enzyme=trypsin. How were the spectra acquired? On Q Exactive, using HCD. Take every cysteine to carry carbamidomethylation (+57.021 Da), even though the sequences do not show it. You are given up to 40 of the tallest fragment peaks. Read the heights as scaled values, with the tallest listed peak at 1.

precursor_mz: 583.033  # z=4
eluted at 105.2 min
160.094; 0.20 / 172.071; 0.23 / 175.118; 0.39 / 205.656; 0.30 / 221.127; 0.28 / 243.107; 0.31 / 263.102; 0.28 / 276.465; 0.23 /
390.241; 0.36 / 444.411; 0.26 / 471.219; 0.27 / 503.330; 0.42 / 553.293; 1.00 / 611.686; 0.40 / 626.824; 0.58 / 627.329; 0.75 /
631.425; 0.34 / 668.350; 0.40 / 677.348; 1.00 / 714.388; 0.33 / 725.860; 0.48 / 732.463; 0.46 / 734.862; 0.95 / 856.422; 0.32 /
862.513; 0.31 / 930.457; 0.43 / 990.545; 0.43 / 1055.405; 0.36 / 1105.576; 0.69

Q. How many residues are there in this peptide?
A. Number of residues: 20.

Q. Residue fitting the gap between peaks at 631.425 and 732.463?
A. The two peaks differ by 101.038; this matches threonine (T), residue mass 101.048.

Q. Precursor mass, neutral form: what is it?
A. By the relation M = (m/z − 1.00728) × 4, M is 2328.103 Da.

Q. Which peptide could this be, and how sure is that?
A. NGALDFGWDTFDEETKLSKR
Confidence: 0.99

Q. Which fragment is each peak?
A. 172.071 is b2+, 175.118 is y1+, 243.107 is b3+, 263.102 is int DF, 390.241 is y3+, 471.219 is b5+, 503.330 is y4+, 553.293 is y9++, 626.824 is y10++, 627.329 is y10++ M+1, 631.425 is y5+, 668.350 is y11-H2O++, 677.348 is y11++, 725.860 is y12-H2O++, 732.463 is y6+, 734.862 is y12++, 856.422 is y14++, 990.545 is y8+, 1105.576 is y9+

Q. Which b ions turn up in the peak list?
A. b2, b3 and b5.

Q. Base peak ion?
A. Peak m/z 553.293 -> y9++: the last 9 residues (DEETKLSKR), charge 2+.

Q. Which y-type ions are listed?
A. y1, y3, y4, y5, y6, y8, y9, y10, y11, y12 and y14.